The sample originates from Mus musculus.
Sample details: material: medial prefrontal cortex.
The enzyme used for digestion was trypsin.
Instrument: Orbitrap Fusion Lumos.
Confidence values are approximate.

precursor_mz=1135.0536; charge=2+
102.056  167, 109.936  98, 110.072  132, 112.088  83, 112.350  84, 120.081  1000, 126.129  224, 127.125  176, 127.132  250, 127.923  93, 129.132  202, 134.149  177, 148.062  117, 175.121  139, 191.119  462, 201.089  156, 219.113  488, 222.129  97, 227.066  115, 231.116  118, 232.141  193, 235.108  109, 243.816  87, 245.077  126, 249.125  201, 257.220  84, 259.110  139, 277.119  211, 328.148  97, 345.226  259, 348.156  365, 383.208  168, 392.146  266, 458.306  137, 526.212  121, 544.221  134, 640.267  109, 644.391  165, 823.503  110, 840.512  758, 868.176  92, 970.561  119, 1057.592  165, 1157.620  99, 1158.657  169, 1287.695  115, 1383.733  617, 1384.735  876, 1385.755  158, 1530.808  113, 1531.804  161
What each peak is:
175.12  y1
232.14  y2
345.23  y3
458.31  y4
644.39  y5
840.51  y7
1157.62  y10
1383.73  y12
1530.81  y13
219.11  b2
348.16  b3
191.12  a2
201.09  internal AE
227.07  internal ED-18
245.08  internal ED
249.13  internal EF-28
259.11  internal EF-18
277.12  internal EF
383.21  internal PVW
392.15  internal FED
102.06  imm(E)
112.09  imm(R-17)
120.08  imm(F)
1384.74  y12 M+1
1531.80  y13 M+1
Best hit: FAEFEDFPETSEPVWILGR
Match probability: 99%
Calculated mass: 2268.0739 Da
Mass error: +8.3 ppm
Bond coverage: 11 of 18
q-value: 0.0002
Protein: Cysteine protease ATG4B (Atg4b, Q8BGE6)
Precursor neutral mass: 2268.093 Da
Order not shown by the fragments: F1-A2, F4-D6, P8-E9, T10-E12, P13-V14